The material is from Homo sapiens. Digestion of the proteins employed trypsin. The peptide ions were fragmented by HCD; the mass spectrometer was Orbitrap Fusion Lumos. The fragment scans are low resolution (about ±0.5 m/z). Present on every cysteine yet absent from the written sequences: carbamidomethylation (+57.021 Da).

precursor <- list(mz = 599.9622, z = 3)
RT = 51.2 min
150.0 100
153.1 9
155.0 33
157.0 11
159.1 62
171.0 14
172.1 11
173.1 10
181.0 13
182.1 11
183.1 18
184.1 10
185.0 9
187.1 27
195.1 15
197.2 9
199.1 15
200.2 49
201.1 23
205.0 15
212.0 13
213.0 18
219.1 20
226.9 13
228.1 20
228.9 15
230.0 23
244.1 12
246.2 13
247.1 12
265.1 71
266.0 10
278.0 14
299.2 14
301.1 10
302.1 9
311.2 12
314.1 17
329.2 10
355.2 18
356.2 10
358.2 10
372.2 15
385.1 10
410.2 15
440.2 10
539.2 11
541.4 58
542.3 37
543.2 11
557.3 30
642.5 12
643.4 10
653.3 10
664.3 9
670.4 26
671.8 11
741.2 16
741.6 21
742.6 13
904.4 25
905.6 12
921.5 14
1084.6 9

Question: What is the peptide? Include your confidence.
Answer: KAVEELAYKWSVEDM - firm, 99%

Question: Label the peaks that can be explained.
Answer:
150.0: y1
159.1: immonium W
183.1: b2-NH3
200.2: b2
265.1: y2
299.2: b3
410.2: b4-H2O
557.3: b5
653.3: b11^2 or b6-NH3
670.4: b6
904.4: b8

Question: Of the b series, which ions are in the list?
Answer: b2, b3, b5, b6 and b8.